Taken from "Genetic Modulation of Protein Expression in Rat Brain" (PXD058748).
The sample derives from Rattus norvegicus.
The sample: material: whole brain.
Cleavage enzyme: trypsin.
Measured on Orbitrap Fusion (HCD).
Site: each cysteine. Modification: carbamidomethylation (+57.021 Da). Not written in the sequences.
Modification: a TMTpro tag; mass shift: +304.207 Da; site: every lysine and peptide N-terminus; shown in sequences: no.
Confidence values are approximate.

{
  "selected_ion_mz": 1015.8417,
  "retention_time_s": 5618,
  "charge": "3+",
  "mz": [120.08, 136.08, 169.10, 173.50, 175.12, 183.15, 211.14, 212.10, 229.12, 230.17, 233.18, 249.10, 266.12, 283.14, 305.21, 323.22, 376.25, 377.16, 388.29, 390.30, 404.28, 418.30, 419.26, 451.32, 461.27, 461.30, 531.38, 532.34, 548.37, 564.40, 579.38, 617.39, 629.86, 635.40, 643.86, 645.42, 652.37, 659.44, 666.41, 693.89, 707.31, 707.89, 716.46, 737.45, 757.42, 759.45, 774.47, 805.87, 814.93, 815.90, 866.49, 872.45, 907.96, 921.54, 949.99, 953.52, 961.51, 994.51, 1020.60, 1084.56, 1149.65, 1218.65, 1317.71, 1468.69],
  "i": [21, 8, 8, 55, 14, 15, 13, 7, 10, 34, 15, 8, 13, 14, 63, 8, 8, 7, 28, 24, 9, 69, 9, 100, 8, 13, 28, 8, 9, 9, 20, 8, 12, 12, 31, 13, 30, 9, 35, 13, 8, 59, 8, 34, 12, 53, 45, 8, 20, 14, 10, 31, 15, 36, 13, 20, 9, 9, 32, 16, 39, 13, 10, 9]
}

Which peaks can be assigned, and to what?
451.32 [y1] | 418.30 [b1] | 305.21 [tag ion] | 707.89 [b9^2] | 774.47 [b4] | 1149.65 [b7] | 921.54 [b5] | 666.41 [y3] | 737.45 [y4] | 1020.60 [b6] | 872.45 [b12^2] | 643.86 [b8^2] | 531.38 [b2] | 390.30 [a1] | 120.08 [immonium F] | 953.52 [y6] | 814.93 [b11^2] | 579.38 [y2] | 1084.56 [y7] | 907.96 [b13^2] | 266.12 [internal HQ] | 757.42 [b10^2] | 229.12 [internal VE] | 866.49 [y5] | 1468.69 [y11-64] | 994.51 [precursor-64^3] | 659.44 [b3]

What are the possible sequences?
{"ILQDFVEHQVDDAM[Oxidation]MSEASQK": "good"}

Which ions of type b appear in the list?
b1, b2, b3, b4, b5, b6, b7, b8, b9, b10, b11, b12 and b13.

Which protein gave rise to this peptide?
Asparagine synthetase [glutamine-hydrolyzing] (Asns, P49088), residues 484 to 504.